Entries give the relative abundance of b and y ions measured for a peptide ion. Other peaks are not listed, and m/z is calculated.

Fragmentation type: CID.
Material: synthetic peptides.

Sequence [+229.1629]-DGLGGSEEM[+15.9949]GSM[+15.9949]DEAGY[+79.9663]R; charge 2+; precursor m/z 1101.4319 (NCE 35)
(345.197,829) b1,(402.219,120) b2,(418.149,60) y2
(475.170,220) y3,(515.303,300) b3,(546.207,559) y4
(572.324,180) b4,(629.346,120) b5,(675.250,779) y5
(716.378,230) b6,(743.747,30) y12^2,(790.277,250) y6
(815.773,50) y14^2,(844.284,40) y15^2,(845.420,619) b7
(900.826,80) y16^2,(929.337,90) y17^2,(937.312,160) y7
(974.463,909) b8,(1024.344,350) y8,(1081.366,190) y9
(1121.498,310) b9,(1178.520,110) b10,(1228.401,260) y10
(1265.552,90) b11,(1357.444,70) y11,(1412.587,130) b12
(1486.486,40) y12,(1527.614,999) b13,(1573.518,110) y13
(1630.540,160) y14,(1656.657,220) b14,(1687.561,230) y15
(1727.694,170) b15,(1784.715,50) b16,(1800.645,20) y16
(1857.667,659) y17

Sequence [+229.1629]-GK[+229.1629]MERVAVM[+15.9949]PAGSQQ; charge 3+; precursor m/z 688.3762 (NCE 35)
(275.135,24) y2,(362.167,12) y3,(419.188,12) y4
(530.820,48) b5^2,(580.355,24) b6^2,(587.278,241) y6
(615.873,132) b7^2,(644.450,24) b2,(665.407,241) b8^2
(734.314,24) y7,(738.925,999) b9^2,(787.452,84) b10^2
(822.970,614) b11^2,(851.481,469) b12^2,(894.997,602) b13^2
(904.419,36) y9,(959.026,674) b14^2,(1060.634,12) b5

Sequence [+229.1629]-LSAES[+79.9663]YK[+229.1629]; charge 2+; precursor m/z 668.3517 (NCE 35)
(343.254,290) b1,(376.276,480) y1,(430.286,150) b2
(453.712,20) y5^2,(497.228,10) y6^2,(501.323,140) b3
(539.339,999) y2,(630.366,490) b4,(706.337,190) y3
(797.364,10) b5,(835.380,50) y4,(906.417,100) y5
(960.428,100) b6,(993.449,180) y6

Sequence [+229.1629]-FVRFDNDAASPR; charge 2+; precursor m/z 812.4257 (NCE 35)
(272.172,30) y2,(359.204,40) y3,(377.239,30) b1
(430.241,30) y4,(476.307,30) b2,(501.278,839) y5
(504.777,20) b6^2,(562.290,80) b7^2,(574.776,20) y10^2
(597.809,30) b8^2,(616.305,50) y6,(624.310,40) y11^2
(632.408,60) b3,(633.327,60) b9^2,(676.843,70) b10^2
(725.370,110) b11^2,(730.348,539) y7,(779.477,280) b4
(845.375,40) y8,(894.503,529) b5,(992.443,80) y9
(1008.546,40) b6,(1123.573,999) b7,(1194.610,30) b8
(1247.613,20) y11,(1265.648,50) b9,(1352.680,70) b10
(1449.732,90) b11

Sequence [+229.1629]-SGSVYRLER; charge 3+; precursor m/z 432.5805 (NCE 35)
(175.119,240) y1,(287.177,30) y4^2,(304.162,60) y2
(317.202,20) b1,(368.709,30) y5^2,(374.224,40) b2
(417.246,240) y3,(418.243,150) y6^2,(440.248,130) b6^2
(461.256,310) b3,(461.759,60) y7^2,(490.270,50) y8^2
(496.790,60) b7^2,(560.324,350) b4,(561.311,999) b8^2
(723.387,40) b5

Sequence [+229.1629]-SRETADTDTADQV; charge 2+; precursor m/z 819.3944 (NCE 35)
(445.232,150) b6^2,(473.303,10) b2,(495.756,10) b7^2
(533.257,10) y5,(553.270,250) b8^2,(602.346,10) b3
(603.794,30) b9^2,(639.312,30) b10^2,(648.284,20) y6
(696.826,999) b11^2,(749.331,30) y7,(760.855,190) b12^2
(774.431,20) b5,(889.458,170) b6,(1105.532,70) b8
(1206.580,10) b9,(1277.617,20) b10,(1392.644,30) b11

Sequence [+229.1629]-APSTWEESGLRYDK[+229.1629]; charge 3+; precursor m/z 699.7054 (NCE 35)
(301.207,310) b1,(376.276,478) y1,(462.279,14) y5^2
(485.292,28) b3,(491.303,155) y2,(534.306,774) y7^2
(586.340,98) b4,(598.827,577) y8^2,(654.366,267) y3
(663.349,56) y9^2,(722.375,113) b11^2,(756.388,70) y10^2
(772.419,98) b5,(803.907,28) b12^2,(806.912,56) y11^2
(850.428,84) y12^2,(861.420,408) b13^2,(898.954,999) y13^2
(901.462,281) b6,(1030.504,310) b7,(1067.605,28) y7
(1117.536,28) b8,(1174.558,42) b9,(1287.642,28) b10

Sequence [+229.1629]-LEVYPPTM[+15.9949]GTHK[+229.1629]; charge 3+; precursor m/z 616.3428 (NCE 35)
(257.171,120) y2^2,(336.206,40) y4^2,(343.254,40) b1
(376.276,280) y1,(409.723,80) y5^2,(472.297,80) b2
(513.335,320) y2,(557.300,440) y8^2,(571.365,240) b3
(638.831,40) y9^2,(671.404,200) y4,(734.429,999) b4
(736.376,160) b11^2,(818.439,40) y5,(1016.540,40) y7
(1029.582,40) b7

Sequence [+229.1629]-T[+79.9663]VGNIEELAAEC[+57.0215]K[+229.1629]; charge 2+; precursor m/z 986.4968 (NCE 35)
(376.276,200) y1,(411.184,240) b1,(510.253,80) b2
(536.306,549) y2,(567.274,110) b3,(646.342,30) y9^2
(665.349,380) y3,(681.317,250) b4,(736.386,679) y4
(781.408,40) y12^2,(794.401,320) b5,(807.423,749) y5
(920.507,769) y6,(923.444,569) b6,(1049.550,679) y7
(1052.486,310) b7,(1165.570,290) b8,(1178.592,839) y8
(1236.607,280) b9,(1291.677,400) y9,(1307.645,230) b10
(1405.719,300) y10,(1436.687,260) b11,(1462.741,999) y11
(1561.809,939) y12,(1596.718,80) b12

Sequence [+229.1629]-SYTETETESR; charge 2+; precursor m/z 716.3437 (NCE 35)
(262.151,749) y2,(311.146,20) y5^2,(317.202,240) b1
(361.669,20) y6^2,(391.194,60) y3,(426.191,30) y7^2
(476.715,60) y8^2,(480.266,290) b2,(492.241,729) y4
(558.246,100) y9^2,(581.313,300) b3,(621.284,160) y5
(710.356,270) b4,(722.332,300) y6,(811.404,230) b5
(851.374,90) y7,(940.446,919) b6,(952.422,360) y8
(1041.494,250) b7,(1115.485,270) y9,(1170.536,999) b8
(1257.568,220) b9

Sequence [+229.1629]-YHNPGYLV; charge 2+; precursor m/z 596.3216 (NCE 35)
(231.170,20) y2,(371.198,10) b4^2,(400.208,200) y7^2
(451.255,10) y4,(481.240,999) b6^2,(530.292,60) b2
(537.782,579) b7^2,(548.308,200) y5,(644.335,240) b3
(662.351,20) y6,(798.410,30) b5,(799.410,20) y7
(961.473,80) b6

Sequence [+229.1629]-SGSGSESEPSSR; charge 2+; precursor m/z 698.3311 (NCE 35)
(262.151,10) y2,(317.202,40) b1,(374.224,20) b2
(446.236,779) y4,(461.256,40) b3,(518.277,30) b4
(575.278,20) y5,(605.309,40) b5,(662.310,280) y6
(734.352,250) b6,(791.353,30) y7,(821.384,110) b7
(878.385,20) y8,(935.406,70) y9,(950.426,999) b8
(1022.439,40) y10,(1079.460,90) y11,(1134.511,40) b10
(1221.543,50) b11